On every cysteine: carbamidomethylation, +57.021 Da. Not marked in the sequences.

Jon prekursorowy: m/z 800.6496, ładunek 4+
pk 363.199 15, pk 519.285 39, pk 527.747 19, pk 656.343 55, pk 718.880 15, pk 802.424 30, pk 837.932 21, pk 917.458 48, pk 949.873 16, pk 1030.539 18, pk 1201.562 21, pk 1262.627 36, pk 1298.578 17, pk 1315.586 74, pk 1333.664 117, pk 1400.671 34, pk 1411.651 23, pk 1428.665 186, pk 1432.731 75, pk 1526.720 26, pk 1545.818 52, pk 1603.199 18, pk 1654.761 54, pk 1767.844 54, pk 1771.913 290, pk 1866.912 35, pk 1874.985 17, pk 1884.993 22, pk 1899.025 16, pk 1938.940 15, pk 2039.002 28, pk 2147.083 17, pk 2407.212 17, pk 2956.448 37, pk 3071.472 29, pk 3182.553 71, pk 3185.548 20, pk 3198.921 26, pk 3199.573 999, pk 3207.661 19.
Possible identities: {"KDWGWKHDFDLPELVATMLNFHGVSTR": "high"}
PTMs: none | Molecular formula: C147H215N39O40S | Calculated monoisotopic mass: 3198.5709 Da | Precursor mass error: -0.5 ppm | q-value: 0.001 | Order not fixed by the main ion series: W3-D8, F9-D10, N20-F21, G23-V24, S25-R27
Peak labels:
pk 363.199 15 "y3", pk 519.285 39 "y5", pk 527.747 19 "n/a", pk 656.343 55 "y6", pk 718.880 15 "n/a", pk 802.424 30 "n/a", pk 837.932 21 "y15(2+)", pk 917.458 48 "y8", pk 949.873 16 "n/a", pk 1030.539 18 "y9", pk 1201.562 21 "n/a", pk 1262.627 36 "y11", pk 1298.578 17 "n/a", pk 1315.586 74 "b10", pk 1333.664 117 "y12", pk 1400.671 34 "a11", pk 1411.651 23 "b11-NH3", pk 1428.665 186 "b11", pk 1432.731 75 "y13", pk 1526.720 26 "n/a", pk 1545.818 52 "y14", pk 1603.199 18 "n/a", pk 1654.761 54 "b13", pk 1767.844 54 "b14", pk 1771.913 290 "y16", pk 1866.912 35 "b15", pk 1874.985 17 "n/a", pk 1884.993 22 "y17", pk 1899.025 16 "n/a", pk 1938.940 15 "n/a", pk 2039.002 28 "b17", pk 2147.083 17 "y19", pk 2407.212 17 "n/a", pk 2956.448 37 "y25", pk 3071.472 29 "y26", pk 3182.553 71 "n/a", pk 3185.548 20 "n/a", pk 3198.921 26 "n/a", pk 3199.573 999 "precursor", pk 3207.661 19 "n/a".

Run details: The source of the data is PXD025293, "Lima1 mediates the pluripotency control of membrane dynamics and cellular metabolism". This sample is of Mus musculus origin. Experimental condition: treatment: proximity-dependent biotinylation of Lima1 interactors; extract: anti-biotin antibody enrichment of biotinylated peptides. Peptides were generated by digestion with trypsin. The instrument was timsTOF Pro. Peaks come from MaxQuant's processed lists, in which most multiply charged fragments are given as 1+.